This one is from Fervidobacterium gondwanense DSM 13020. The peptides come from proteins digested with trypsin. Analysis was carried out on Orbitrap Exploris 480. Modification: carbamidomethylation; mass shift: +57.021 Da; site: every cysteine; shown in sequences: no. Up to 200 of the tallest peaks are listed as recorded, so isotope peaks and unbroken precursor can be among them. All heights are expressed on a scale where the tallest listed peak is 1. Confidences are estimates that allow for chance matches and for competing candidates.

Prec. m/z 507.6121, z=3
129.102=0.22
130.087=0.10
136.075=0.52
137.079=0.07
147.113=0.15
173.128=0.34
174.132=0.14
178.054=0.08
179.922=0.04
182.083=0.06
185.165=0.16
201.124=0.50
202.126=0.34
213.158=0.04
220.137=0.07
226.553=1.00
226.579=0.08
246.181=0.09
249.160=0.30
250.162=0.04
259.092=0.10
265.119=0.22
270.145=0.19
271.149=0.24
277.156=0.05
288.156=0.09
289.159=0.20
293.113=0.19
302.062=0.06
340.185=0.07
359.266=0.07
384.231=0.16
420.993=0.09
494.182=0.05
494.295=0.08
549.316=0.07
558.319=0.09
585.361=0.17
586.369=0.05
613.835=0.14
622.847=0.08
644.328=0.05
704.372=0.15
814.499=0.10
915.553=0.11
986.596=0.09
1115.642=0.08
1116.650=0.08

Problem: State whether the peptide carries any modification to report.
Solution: No modification to report.

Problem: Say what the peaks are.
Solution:
m/z 147.113: y1 +K
m/z 246.181: y2 +V
m/z 359.266: y3 +L
m/z 585.361: y5 +PE
m/z 814.499: y7 +TK
m/z 915.553: y8 +T
m/z 986.596: y9 +A
m/z 1115.642: y10 +E
m/z 558.319: y10++
m/z 622.847: y11++ +E
m/z 704.372: y12++ +Y
m/z 277.156: b2 +IY
m/z 129.102: y1-H2O
m/z 130.087: y1-NH3
m/z 549.316: y10-H2O++
m/z 613.835: y11-H2O++
m/z 249.160: a2
m/z 340.185: int(PEL)
m/z 136.075: imm(Y)
m/z 137.079: imm(Y) M+1
m/z 250.162: a2 M+1
m/z 586.369: y5 M+1
m/z 1116.650: y10 M+1

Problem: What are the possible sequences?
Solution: IYEEATTKPELVK, probability 0.99

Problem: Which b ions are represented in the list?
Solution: b2.

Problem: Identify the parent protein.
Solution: Probable glycine dehydrogenase (decarboxylating) subunit 2 (gcvPB, A0A1M7SHY2), residues 439 to 451.